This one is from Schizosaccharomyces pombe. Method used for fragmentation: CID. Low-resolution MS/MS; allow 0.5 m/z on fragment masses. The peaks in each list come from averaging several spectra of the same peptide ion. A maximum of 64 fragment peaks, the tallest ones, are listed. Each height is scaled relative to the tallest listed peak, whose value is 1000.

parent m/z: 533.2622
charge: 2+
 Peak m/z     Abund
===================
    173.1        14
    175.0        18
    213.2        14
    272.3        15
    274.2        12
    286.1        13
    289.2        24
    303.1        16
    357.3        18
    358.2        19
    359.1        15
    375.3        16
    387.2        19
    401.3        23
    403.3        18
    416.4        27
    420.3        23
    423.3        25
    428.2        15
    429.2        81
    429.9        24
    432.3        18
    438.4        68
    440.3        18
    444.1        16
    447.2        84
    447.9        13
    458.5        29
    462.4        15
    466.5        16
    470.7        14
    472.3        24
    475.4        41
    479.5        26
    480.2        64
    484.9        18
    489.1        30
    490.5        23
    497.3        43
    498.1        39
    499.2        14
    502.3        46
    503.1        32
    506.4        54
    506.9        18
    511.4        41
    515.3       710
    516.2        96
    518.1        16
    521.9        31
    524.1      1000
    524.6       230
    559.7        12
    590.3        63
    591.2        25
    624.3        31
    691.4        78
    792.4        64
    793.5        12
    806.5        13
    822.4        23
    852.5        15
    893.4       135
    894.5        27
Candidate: TATTTDSVNR [very strong, 99%]
Cleavages seen: 6 of 9
Protein match: Anaphase spindle elongation protein 1 (ase1, Q9HDY1)
Annotated peaks: 524.1 is parent-H2O++, 893.4 is y8, 447.2 is y8++, 691.4 is y6, 792.4 is y7, 590.3 is y5, 475.4 is y4, 894.5 is y8 isotope, 289.2 is y2, 793.5 is y7 isotope